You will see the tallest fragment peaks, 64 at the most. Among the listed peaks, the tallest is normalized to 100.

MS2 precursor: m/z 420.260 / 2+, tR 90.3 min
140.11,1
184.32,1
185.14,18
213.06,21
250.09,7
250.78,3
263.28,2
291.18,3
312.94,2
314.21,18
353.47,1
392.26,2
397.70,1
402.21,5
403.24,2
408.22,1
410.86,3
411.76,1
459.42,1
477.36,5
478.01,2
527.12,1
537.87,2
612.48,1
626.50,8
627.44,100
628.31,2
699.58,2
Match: not identified

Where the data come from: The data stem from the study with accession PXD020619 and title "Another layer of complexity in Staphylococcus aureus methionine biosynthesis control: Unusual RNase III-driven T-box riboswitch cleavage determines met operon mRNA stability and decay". Sample origin: Staphylococcus aureus subsp. aureus str. Newman. Enzyme used for proteolysis: trypsin. The data were collected using CID fragmentation. Fragments were measured at unit resolution, so match them within 0.5 m/z.